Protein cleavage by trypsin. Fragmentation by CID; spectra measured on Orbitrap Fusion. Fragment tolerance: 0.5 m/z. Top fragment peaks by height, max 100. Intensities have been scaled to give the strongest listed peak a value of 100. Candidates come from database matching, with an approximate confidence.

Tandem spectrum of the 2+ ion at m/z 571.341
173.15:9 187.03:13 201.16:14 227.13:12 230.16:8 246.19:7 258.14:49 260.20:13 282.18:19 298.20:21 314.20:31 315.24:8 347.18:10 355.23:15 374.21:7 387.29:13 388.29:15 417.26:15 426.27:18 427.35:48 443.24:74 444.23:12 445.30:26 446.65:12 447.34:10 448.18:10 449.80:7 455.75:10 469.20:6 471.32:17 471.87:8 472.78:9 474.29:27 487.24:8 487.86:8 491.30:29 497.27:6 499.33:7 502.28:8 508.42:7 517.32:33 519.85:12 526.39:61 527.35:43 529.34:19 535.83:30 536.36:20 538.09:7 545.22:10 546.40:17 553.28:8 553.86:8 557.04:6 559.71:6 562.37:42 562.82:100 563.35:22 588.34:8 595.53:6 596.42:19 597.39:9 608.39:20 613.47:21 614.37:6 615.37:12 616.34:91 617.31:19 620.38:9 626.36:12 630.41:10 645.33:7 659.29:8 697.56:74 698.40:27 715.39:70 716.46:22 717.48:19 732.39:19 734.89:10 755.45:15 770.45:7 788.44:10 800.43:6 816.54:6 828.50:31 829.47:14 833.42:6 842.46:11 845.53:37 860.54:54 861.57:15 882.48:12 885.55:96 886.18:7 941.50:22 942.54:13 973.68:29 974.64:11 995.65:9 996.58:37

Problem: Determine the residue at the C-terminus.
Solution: Residue: lysine (K).

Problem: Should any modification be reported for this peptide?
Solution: Modifications to report: none.

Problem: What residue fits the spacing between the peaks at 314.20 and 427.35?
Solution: The difference is 113.15, which corresponds to leucine or isoleucine (L/I), residue mass 113.08.

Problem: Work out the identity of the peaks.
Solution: 173.15 [a2+] | 201.16 [b2+] | 260.20 [y2+] | 314.20 [b3+] | 427.35 [b4+] | 471.32 [y9++] | 508.42 [b5-H2O+] | 526.39 [b5+] | 529.34 [y5+] | 562.82 [p-H2O++] | 595.53 [b6-H2O+] | 613.47 [b6+] | 614.37 [b6+ M+1] | 616.34 [y6+] | 617.31 [y6+ M+1] | 715.39 [y7+] | 716.46 [y7+ M+1] | 828.50 [y8+] | 829.47 [y8+ M+1] | 882.48 [b9+] | 941.50 [y9+] | 942.54 [y9+ M+1] | 995.65 [b10+]

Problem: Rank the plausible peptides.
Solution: SLLLVSPGDLK (0.99)

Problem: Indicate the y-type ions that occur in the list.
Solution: y2, y5, y6, y7, y8 and y9.

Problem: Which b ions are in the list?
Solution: b2, b3, b4, b5, b6, b9 and b10.

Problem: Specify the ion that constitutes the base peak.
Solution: The ion observed at m/z 562.82 is p-H2O++. It represents the whole peptide after loss of water.